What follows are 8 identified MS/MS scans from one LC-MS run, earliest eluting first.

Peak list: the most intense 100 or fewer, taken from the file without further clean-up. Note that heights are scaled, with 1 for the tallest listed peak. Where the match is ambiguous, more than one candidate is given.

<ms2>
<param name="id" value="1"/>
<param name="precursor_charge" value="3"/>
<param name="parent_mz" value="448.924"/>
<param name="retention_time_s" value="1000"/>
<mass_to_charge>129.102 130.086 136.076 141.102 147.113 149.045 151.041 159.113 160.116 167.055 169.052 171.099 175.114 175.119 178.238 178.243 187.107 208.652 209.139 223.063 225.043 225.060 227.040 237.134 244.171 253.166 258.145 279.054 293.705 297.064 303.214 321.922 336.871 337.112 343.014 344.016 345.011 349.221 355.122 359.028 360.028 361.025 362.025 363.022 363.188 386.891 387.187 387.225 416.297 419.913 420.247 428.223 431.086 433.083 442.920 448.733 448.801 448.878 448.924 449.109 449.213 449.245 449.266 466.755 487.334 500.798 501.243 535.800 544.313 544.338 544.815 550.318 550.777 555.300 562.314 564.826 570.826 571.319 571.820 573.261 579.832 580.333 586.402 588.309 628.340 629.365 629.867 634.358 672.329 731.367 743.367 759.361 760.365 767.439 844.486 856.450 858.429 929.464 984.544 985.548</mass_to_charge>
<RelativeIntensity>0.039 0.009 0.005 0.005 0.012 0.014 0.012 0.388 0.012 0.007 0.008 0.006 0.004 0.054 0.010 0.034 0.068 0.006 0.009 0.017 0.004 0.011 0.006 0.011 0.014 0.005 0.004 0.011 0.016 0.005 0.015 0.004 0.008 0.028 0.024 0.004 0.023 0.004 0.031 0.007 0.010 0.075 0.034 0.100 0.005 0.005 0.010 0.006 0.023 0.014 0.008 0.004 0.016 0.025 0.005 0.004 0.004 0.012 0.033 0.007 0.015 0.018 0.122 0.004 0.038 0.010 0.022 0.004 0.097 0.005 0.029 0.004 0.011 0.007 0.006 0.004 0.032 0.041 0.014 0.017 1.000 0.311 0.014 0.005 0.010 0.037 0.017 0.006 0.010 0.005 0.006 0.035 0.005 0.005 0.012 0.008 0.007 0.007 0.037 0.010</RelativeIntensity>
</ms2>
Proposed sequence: SVASREEVAIKR
Assignment confidence: secure, 99%
Monoisotopic mass: 1343.7521 Da
Residues the ladder does not order: none
Peak annotations: 175.119 [y1]; 303.214 [y2]; 416.297 [y3]; 208.652 [y3^2]; 487.334 [y4]; 244.171 [y4^2]; 586.402 [y5]; 293.705 [y5^2]; 844.486 [y7]; 500.798 [y8^2]; 544.313 [y9^2]; 579.832 [y10^2]; 386.891 [y10^3]; 629.365 [y11^2]; 419.913 [y11^3]; 187.107 [b2]; 258.145 [b3]; 759.361 [b7]; 858.429 [b8]; 929.464 [b9]; 349.221 [y6-18^2]; 535.800 [y9-17^2]; 570.826 [y10-18^2]; 571.319 [y10-17^2]; 159.113 [a2]; 731.367 [a7]; 442.920 [precursor-18^3]; 448.924 [precursor^3]; 160.116 [a2 iso1]; 387.225 [y10^3 iso1]; 420.247 [y11^3 iso1]; 544.815 [y9^2 iso1]; 571.820 [y10-17^2 iso1]; 580.333 [y10^2 iso1]; 629.867 [y11^2 iso1]; 760.365 [b7 iso1]

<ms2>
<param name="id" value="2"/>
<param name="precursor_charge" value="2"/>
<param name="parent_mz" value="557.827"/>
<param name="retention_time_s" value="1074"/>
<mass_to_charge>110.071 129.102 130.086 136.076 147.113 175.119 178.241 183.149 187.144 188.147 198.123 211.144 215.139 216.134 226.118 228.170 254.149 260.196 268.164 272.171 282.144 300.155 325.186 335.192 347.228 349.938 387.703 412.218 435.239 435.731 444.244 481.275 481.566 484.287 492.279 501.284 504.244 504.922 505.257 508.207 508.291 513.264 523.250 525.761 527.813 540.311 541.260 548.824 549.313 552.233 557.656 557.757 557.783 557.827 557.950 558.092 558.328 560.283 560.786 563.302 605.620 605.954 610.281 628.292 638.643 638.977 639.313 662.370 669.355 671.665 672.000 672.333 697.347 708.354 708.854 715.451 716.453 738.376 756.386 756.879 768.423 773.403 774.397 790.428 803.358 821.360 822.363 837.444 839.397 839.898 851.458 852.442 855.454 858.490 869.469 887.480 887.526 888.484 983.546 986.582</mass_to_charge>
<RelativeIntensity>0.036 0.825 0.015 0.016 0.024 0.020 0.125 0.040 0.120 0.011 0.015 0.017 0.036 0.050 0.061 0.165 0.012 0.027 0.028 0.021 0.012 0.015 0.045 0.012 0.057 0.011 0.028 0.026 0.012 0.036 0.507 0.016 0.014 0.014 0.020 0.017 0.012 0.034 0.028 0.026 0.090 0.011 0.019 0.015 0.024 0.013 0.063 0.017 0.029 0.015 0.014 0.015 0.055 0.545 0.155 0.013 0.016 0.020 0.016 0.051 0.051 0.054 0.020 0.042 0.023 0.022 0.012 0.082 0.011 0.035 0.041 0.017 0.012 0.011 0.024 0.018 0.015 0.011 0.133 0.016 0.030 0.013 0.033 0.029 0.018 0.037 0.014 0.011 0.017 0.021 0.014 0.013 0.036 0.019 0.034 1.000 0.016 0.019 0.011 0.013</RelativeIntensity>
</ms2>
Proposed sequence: VKPQVSESKL
Assignment confidence: secure, 99%
Monoisotopic mass: 1113.6394 Da
Residues the ladder does not order: S6-E7
Peak annotations: 260.196 [y2]; 347.228 [y3]; 563.302 [y5]; 662.370 [y6]; 790.428 [y7]; 887.480 [y8]; 444.244 [y8^2]; 508.291 [y9^2]; 228.170 [b2]; 768.423 [b7]; 855.454 [b8]; 983.546 [b9]; 492.279 [b9^2]; 773.403 [y7-17]; 869.469 [y8-18]; 435.239 [y8-18^2]; 435.731 [y8-17^2]; 211.144 [b2-17]; 268.164 [b5-17^2]; 837.444 [b8-18]; 548.824 [precursor-18^2]; 549.313 [precursor-17^2]; 557.827 [precursor^2]; 198.123 [int(PQ-28)]; 216.134 [int(SK)]; 226.118 [int(PQ)]; 325.186 [int(PQV)]; 412.218 [int(PQVS)]; 541.260 [int(PQVSE)]; 628.292 [int(PQVSES)]; 558.328 [precursor^2 iso1]; 888.484 [y8 iso1]

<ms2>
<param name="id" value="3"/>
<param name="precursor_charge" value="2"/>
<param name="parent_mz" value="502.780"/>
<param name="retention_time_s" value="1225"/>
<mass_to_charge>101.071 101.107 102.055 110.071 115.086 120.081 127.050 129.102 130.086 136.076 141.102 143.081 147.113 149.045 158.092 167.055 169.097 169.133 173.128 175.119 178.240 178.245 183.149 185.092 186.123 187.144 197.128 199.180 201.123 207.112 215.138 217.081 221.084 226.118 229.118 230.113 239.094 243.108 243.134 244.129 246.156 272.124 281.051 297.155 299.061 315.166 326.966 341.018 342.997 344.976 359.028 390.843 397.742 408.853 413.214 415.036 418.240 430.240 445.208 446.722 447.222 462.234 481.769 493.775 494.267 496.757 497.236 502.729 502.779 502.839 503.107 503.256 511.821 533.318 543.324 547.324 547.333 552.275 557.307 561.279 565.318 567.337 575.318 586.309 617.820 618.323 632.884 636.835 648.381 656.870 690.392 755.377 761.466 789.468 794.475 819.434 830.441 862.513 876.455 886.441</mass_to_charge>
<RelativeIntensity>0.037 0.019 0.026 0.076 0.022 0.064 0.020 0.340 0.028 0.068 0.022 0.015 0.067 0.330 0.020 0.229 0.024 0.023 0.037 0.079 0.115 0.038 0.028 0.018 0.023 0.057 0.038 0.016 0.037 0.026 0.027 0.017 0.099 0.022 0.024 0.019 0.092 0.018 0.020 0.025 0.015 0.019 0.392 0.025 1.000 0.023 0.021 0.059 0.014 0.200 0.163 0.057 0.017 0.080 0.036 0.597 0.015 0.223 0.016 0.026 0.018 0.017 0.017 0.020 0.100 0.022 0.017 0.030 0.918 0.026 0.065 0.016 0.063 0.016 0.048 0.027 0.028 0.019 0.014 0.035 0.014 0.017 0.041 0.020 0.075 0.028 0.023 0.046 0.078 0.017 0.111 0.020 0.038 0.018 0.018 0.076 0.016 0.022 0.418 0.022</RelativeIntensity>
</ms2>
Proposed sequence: KGEFLPGTR
Assignment confidence: secure, 99%
Monoisotopic mass: 1003.5451 Da
Residues the ladder does not order: P6-T8
Peak annotations: 175.119 [y1]; 430.240 [y4]; 543.324 [y5]; 690.392 [y6]; 819.434 [y7]; 876.455 [y8]; 186.123 [b2]; 315.166 [b3]; 462.234 [b4]; 575.318 [b5]; 830.441 [b8]; 158.092 [y1-17]; 413.214 [y4-17]; 207.112 [y4-17^2]; 169.097 [b2-17]; 297.155 [b3-18]; 445.208 [b4-17]; 557.307 [b5-18]; 101.107 [a1]; 547.324 [a5]; 493.775 [precursor-18^2]; 494.267 [precursor-17^2]; 502.779 [precursor^2]; 447.222 [int(GEFL)]; 102.055 [Imm-E]; 120.081 [Imm-F]
Probable second peptide in the scan: AATITPFRK, charge 2, m/z 502.80; its peaks: 143.081 [b2]; 147.113 [y1]; 244.129 [b3]; 547.333 [y4]; 648.381 [y5]; 761.466 [y6]; 862.513 [y7]

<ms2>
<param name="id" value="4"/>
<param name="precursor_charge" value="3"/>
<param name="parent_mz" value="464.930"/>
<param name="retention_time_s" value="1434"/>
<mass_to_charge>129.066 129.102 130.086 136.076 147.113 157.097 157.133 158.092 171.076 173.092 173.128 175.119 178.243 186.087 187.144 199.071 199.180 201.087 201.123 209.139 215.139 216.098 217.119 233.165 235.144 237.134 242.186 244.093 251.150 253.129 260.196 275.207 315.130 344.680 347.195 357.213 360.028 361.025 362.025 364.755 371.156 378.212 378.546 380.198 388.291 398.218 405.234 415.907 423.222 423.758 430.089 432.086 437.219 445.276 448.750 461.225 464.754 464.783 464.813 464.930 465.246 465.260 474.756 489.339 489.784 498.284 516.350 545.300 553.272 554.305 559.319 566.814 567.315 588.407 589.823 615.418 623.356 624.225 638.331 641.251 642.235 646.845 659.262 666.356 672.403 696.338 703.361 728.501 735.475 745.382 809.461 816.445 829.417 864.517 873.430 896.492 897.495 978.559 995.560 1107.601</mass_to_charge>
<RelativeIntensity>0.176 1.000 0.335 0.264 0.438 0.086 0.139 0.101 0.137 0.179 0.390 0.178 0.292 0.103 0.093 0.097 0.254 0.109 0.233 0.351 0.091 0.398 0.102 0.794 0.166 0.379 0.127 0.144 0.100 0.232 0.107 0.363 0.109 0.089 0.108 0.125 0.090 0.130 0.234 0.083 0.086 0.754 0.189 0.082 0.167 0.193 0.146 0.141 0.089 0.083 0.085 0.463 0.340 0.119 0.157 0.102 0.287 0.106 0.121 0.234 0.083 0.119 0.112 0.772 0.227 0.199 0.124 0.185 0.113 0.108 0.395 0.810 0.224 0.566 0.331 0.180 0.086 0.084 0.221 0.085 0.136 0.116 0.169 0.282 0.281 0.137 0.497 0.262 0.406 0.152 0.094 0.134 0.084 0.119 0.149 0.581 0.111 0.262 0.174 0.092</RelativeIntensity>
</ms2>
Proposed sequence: FIHVSHLNANIK
Assignment confidence: secure, 99%
Monoisotopic mass: 1391.7674 Da
Residues the ladder does not order: A9-N10
Peak annotations: 147.113 [y1]; 260.196 [y2]; 445.276 [y4]; 559.319 [y5]; 672.403 [y6]; 809.461 [y7]; 405.234 [y7^2]; 896.492 [y8]; 448.750 [y8^2]; 995.560 [y9]; 498.284 [y9^2]; 566.814 [y10^2]; 378.212 [y10^3]; 623.356 [y11^2]; 415.907 [y11^3]; 398.218 [b3]; 474.756 [b8^2]; 129.102 [y1-18]; 130.086 [y1-17]; 242.186 [y2-18]; 357.213 [y3-17]; 703.361 [b6-18]; 816.445 [b7-18]; 233.165 [a2]; 464.930 [precursor^3]; 461.225 [int(HVSH)]; 378.546 [y10^3 iso1]; 465.260 [precursor^3 iso1]; 567.315 [y10^2 iso1]; 897.495 [y8 iso1]
Probable second peptide in the scan: TNAENEFVTIKK, charge 3, m/z 465.25; its peaks: 216.098 [b2]; 275.207 [y2]; 388.291 [y3]; 489.339 [y4]; 588.407 [y5]; 659.262 [b6]; 735.475 [y6]; 864.517 [y7]; 978.559 [y8]; 1107.601 [y9]

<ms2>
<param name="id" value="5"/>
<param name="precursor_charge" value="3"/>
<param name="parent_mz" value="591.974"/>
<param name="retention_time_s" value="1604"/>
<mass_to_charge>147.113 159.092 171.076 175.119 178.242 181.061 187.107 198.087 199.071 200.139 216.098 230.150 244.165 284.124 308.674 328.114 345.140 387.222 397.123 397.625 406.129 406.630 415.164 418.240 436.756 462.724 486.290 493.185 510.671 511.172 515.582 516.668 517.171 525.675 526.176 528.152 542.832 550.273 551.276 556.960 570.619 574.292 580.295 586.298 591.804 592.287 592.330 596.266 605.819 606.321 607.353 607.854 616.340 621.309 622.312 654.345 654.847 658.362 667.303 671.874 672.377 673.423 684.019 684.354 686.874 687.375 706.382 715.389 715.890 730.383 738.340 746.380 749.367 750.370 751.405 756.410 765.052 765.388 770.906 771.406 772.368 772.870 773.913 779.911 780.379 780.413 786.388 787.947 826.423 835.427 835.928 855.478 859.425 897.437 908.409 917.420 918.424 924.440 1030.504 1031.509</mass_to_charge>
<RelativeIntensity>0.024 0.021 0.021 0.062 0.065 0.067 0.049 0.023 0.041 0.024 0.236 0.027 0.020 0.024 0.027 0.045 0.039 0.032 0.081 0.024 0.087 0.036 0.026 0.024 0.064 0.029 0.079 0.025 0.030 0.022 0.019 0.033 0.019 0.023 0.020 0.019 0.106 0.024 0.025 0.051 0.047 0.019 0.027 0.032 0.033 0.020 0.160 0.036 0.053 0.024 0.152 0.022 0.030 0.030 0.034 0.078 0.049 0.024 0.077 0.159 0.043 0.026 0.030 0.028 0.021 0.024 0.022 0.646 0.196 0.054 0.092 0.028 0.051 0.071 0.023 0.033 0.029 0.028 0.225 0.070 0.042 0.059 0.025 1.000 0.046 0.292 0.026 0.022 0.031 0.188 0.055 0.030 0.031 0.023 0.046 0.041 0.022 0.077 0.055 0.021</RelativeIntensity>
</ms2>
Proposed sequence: SQESEELVVTGGGGLRR
Assignment confidence: secure, 99%
Monoisotopic mass: 1772.9017 Da
Residues the ladder does not order: S1-Q2, T10-R16
Peak annotations: 175.119 [y1]; 387.222 [y8^2]; 436.756 [y9^2]; 486.290 [y10^2]; 542.832 [y11^2]; 607.353 [y12^2]; 671.874 [y13^2]; 715.389 [y14^2]; 779.911 [y15^2]; 216.098 [b2]; 345.140 [b3]; 756.410 [y8-17]; 855.478 [y9-17]; 706.382 [y14-18^2]; 770.906 [y15-18^2]; 835.427 [y16-17^2]; 198.087 [b2-18]; 199.071 [b2-17]; 328.114 [b3-17]; 586.298 [precursor-17^3]; 607.854 [y12^2 iso1]; 672.377 [y13^2 iso1]; 715.890 [y14^2 iso1]; 771.406 [y15-18^2 iso1]; 780.413 [y15^2 iso1]; 835.928 [y16-17^2 iso1]

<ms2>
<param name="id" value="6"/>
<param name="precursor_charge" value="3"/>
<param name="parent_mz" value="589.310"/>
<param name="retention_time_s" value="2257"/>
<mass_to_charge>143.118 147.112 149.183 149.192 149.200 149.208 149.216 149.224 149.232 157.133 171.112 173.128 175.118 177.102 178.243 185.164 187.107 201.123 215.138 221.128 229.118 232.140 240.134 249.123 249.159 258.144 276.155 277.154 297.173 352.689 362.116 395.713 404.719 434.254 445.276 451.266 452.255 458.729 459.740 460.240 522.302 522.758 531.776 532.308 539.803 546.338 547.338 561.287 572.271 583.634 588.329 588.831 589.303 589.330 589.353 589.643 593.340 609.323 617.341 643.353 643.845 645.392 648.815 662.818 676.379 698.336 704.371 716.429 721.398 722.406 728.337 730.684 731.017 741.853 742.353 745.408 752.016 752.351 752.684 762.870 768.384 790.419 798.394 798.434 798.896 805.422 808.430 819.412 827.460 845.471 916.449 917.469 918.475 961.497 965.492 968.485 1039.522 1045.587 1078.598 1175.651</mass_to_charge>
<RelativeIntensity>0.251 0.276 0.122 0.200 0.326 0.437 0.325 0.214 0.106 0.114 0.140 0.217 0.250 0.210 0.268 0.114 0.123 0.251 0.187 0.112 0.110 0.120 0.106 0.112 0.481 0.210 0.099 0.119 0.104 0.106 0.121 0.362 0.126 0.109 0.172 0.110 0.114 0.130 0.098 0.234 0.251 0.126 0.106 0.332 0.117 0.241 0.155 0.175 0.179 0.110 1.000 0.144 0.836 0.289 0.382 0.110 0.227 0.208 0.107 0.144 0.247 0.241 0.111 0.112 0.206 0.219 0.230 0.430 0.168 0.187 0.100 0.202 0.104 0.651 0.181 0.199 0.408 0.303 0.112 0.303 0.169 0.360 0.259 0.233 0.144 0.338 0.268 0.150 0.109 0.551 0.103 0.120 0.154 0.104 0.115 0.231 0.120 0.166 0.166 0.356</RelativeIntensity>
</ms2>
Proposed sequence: KLLDADAAYEELMKR
Assignment confidence: probable, 90%
Monoisotopic mass: 1764.9080 Da
Residues the ladder does not order: L3-D4, A5-A7, E11-L12, M13-K14
Peak annotations: 175.118 [y1]; 434.254 [y3]; 676.379 [y5]; 805.422 [y6]; 968.485 [y7]; 1039.522 [y8]; 648.815 [y11^2]; 762.870 [y13^2]; 819.412 [y14^2]; 798.434 [b8]; 961.497 [b9]; 583.634 [precursor-17^3]

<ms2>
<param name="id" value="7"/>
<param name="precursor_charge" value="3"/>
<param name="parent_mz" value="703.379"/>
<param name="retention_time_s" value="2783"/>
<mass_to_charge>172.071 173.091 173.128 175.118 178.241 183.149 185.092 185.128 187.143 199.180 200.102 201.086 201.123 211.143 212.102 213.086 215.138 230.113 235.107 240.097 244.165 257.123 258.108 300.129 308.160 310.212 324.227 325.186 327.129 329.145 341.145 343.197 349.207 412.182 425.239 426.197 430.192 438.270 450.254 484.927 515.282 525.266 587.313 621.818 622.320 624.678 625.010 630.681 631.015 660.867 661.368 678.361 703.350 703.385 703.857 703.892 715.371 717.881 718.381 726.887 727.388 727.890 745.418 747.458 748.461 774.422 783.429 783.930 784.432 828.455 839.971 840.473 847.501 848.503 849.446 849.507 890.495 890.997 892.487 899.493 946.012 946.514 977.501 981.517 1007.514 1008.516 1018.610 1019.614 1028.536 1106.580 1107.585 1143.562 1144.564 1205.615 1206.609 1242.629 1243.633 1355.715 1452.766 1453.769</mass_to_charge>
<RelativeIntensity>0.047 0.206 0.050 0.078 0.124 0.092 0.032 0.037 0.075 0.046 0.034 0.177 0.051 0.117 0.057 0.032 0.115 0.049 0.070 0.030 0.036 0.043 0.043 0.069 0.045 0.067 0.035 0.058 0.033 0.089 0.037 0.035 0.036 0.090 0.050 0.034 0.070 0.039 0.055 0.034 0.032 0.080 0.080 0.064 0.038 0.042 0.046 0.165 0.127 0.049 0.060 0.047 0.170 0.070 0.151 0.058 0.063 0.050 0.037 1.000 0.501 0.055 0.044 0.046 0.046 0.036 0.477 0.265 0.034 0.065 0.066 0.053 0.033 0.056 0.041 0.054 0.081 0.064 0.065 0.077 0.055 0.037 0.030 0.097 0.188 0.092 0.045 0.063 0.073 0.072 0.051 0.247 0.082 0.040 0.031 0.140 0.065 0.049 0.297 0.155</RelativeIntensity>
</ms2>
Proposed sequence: AEQTILPLVDEALQHTTTK
Assignment confidence: secure, 99%
Monoisotopic mass: 2107.1161 Da
Residues the ladder does not order: A1-E2
Peak annotations: 349.207 [y3]; 450.254 [y4]; 587.313 [y5]; 715.371 [y6]; 828.455 [y7]; 899.493 [y8]; 1028.536 [y9]; 1143.562 [y10]; 1242.629 [y11]; 621.818 [y11^2]; 1355.715 [y12]; 678.361 [y12^2]; 1452.766 [y13]; 726.887 [y13^2]; 783.429 [y14^2]; 839.971 [y15^2]; 890.495 [y16^2]; 201.086 [b2]; 329.145 [b3]; 430.192 [b4]; 981.517 [b18^2]; 717.881 [y13-18^2]; 774.422 [y14-18^2]; 946.012 [y17-17^2]; 412.182 [b4-18]; 525.266 [b5-18]; 173.091 [a2]; 183.149 [int(LP-28)]; 185.128 [int(AL)]; 187.143 [int(TI-28)]; 211.143 [int(LP)]; 212.102 [int(QT-18)]; 215.138 [int(TI)]; 230.113 [int(QT)]; 240.097 [int(EQ-18)]; 258.108 [int(EQ)]; 310.212 [int(PLV)]; 324.227 [int(ILP)]; 325.186 [int(QTI-18)]; 343.197 [int(QTI)]; 425.239 [int(PLVD)]; 622.320 [y11^2 iso1]; 718.381 [y13-18^2 iso1]; 727.388 [y13^2 iso1]; 727.890 [y13^2 iso2]; 783.930 [y14^2 iso1]; 784.432 [y14^2 iso2]; 840.473 [y15^2 iso1]; 890.997 [y16^2 iso1]; 946.514 [y17-17^2 iso1]; 1144.564 [y10 iso1]; 1243.633 [y11 iso1]; 1453.769 [y13 iso1]

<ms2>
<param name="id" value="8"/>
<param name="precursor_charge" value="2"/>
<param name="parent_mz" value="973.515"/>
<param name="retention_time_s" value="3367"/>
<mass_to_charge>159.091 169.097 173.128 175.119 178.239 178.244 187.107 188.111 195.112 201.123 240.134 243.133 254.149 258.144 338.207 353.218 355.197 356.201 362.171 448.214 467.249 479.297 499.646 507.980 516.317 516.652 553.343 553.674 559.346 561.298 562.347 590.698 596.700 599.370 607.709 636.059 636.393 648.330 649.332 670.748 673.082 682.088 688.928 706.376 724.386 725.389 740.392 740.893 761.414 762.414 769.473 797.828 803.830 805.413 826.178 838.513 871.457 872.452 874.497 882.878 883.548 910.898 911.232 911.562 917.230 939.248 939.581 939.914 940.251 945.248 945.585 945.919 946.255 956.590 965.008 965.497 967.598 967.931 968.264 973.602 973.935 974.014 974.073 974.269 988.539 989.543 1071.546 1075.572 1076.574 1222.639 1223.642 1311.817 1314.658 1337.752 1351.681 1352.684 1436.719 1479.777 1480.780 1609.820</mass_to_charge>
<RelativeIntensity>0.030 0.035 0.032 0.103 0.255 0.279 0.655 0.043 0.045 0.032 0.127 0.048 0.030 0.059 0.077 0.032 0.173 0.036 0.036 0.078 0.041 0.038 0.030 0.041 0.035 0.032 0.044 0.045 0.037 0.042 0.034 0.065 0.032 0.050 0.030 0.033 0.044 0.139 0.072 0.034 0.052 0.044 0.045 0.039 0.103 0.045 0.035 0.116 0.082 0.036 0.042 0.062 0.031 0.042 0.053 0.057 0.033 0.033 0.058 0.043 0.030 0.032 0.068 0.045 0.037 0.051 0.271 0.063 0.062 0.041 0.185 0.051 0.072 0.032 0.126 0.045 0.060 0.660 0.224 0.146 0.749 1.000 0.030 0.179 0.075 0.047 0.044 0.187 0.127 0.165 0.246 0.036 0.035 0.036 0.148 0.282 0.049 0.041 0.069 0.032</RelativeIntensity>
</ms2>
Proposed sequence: (-17.03)-QLLEKEFSNLISLGTDR
Assignment confidence: secure, 99%
Monoisotopic mass: 1945.0157 Da
Residues the ladder does not order: Q1-L3, G14-D16
Peak annotations: 175.119 [y1]; 448.214 [y4]; 561.298 [y5]; 648.330 [y6]; 761.414 [y7]; 874.497 [y8]; 988.539 [y9]; 1075.572 [y10]; 1222.639 [y11]; 1351.681 [y12]; 1479.777 [y13]; 740.392 [y13^2]; 338.207 [b3]; 467.249 [b4]; 724.386 [b6]; 871.457 [b7]; 706.376 [b6-18]; 965.008 [precursor-17^2]; 240.134 [int(SLG-18)]; 258.144 [int(SLG)]; 649.332 [y6 iso1]; 725.389 [b6 iso1]; 762.414 [y7 iso1]; 989.543 [y9 iso1]; 1076.574 [y10 iso1]; 1223.642 [y11 iso1]; 1480.780 [y13 iso1]

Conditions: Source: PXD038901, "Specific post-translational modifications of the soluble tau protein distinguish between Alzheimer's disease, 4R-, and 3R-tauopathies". The sample was taken from Homo sapiens. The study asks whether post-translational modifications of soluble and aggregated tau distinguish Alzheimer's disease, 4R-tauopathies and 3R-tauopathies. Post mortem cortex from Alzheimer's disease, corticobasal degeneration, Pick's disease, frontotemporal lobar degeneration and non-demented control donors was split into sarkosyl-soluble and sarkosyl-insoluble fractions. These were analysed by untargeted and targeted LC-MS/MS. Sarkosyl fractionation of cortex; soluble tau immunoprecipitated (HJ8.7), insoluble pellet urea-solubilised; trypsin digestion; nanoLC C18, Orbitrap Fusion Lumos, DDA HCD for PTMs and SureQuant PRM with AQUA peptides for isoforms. Sample conditions: material: post mortem brain cortex. The proteins were cleaved with trypsin. The peptide ions were fragmented by HCD; the mass spectrometer was Orbitrap Fusion Lumos.